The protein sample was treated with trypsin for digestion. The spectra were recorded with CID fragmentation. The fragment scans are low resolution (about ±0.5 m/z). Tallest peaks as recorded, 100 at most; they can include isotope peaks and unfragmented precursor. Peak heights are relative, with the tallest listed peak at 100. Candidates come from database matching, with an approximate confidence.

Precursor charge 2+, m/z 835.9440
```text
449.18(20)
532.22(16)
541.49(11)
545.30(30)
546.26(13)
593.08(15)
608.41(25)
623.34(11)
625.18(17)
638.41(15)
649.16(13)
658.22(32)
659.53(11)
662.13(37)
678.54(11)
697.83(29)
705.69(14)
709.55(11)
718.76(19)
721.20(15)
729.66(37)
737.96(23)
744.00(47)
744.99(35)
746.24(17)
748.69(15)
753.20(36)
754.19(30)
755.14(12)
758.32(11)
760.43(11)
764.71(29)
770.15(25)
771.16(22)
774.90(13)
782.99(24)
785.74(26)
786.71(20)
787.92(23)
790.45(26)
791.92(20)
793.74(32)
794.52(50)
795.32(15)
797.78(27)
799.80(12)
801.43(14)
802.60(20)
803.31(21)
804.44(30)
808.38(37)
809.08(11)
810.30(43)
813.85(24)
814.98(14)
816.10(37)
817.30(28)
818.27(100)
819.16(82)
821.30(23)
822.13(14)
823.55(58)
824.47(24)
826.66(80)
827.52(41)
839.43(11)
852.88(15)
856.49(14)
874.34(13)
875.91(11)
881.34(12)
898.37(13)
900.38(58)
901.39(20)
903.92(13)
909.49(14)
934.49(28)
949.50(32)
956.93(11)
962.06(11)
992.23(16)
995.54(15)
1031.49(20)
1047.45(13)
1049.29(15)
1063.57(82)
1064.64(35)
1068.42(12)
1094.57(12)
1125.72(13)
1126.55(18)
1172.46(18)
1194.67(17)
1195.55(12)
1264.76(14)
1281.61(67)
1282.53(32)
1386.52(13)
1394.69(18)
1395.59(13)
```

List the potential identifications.
YLLSMYGNALGDLLK
Certainty: firm

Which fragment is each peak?
a4 449.18
y5 545.30
y5 13C 546.26
b5 608.41
y6 658.22
y7 729.66
p-H2O 2+ 826.66
y9 900.38
y9 13C 901.39
y10 1063.57
y10 13C 1064.64
b10 1126.55
y11 1194.67
y11 13C 1195.55
y12 1281.61
y12 13C 1282.53
y13 1394.69
y13 13C 1395.59

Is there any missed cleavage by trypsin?
No, none.